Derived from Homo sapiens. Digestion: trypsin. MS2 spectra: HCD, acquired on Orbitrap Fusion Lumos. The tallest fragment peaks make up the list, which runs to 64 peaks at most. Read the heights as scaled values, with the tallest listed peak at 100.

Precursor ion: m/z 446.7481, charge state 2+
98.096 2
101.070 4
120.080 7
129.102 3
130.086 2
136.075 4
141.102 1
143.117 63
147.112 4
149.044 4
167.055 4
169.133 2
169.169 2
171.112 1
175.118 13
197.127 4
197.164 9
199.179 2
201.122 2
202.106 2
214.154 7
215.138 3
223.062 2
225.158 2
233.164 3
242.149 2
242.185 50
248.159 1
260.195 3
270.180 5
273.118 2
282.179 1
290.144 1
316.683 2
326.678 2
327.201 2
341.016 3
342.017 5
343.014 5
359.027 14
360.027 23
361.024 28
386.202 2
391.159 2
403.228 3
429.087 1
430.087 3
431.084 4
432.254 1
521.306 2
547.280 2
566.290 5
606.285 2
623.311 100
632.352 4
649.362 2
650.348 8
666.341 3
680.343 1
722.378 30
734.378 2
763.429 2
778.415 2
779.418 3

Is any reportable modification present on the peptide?
Yes, it is modified: carbamidomethylation on the N-terminus.

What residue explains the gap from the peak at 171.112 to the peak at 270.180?
It works out to 99.068, which fits valine (V) (residue mass 99.068).

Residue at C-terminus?
Arginine, symbol R.

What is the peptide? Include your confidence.
1. [Carbamidomethyl]-LVGYLDR (85%)

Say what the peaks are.
136.075: imm(Y)
143.117: a1
171.112: b1
175.118: y1
242.185: a2
270.180: b2
273.118: y2-NH3
290.144: y2
327.201: b3
386.202: y3-NH3
403.228: y3
566.290: y4
606.285: y5-NH3
623.311: y5
722.378: y6

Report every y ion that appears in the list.
y1, y2, y3, y4, y5 and y6.